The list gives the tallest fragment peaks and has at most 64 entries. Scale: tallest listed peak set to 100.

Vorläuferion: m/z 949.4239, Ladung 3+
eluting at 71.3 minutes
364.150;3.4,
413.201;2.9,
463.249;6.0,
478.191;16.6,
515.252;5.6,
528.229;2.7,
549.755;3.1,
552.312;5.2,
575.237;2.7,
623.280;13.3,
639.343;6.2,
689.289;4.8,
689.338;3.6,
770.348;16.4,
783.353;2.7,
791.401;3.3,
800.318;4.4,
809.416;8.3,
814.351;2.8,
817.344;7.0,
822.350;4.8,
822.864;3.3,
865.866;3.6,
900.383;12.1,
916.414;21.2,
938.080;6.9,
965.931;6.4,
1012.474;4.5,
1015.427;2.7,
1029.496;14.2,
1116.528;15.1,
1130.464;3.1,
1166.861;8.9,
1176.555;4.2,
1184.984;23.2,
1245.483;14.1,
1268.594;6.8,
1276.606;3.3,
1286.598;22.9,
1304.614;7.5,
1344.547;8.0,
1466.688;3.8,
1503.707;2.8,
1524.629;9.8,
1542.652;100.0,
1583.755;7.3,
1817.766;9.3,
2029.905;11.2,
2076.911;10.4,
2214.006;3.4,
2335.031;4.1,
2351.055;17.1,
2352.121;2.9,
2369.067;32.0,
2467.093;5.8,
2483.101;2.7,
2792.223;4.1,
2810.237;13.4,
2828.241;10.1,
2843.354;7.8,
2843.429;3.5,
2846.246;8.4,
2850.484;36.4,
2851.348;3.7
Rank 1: AEYNPGGQVLSSTPTVDDNMFC[Carbamidomethyl]TGASK (99%)
Theoretical neutral mass: 2845.2535 Da | Backbone bonds with an ion: 17 of 26 | Measured neutral mass: 2845.250 Da | Order not fixed by the main ion series: A1-Y3, P14-T15, N19-M20, T23-K27
What each peak is:
  1542.652 y14
  2369.067 y23
  1286.598 b13-H2O
  916.414 b9
  2351.055 y23-H2O
  478.191 b4
  770.348 y7
  1116.528 b11
  1029.496 b10
  1245.483 y11
  623.280 y6
  900.383 y17-H2O(2+)
  2029.905 y19
  2076.911 b20
  1524.629 y14-H2O
  1817.766 y17
  2846.246 p
  1344.547 y12
  1304.614 b13
  1583.755 b16-H2O
  817.344 b8
  965.931 y18(2+)
  463.249 y5
  552.312 internal PGGQVL
  689.289 b7
  822.350 y15(2+)
  1012.474 b10-NH3
  800.318 b8-NH3
  865.866 y16(2+)
  364.150 b3
  1276.606 a13
  1130.464 y10
  413.201 internal PTVD
  575.237 b5
  528.229 internal PTVDD
  1015.427 y9
  2483.101 y24

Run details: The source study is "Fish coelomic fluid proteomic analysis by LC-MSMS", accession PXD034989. The protein sample was treated with trypsin for digestion. MS instrument: timsTOF Pro.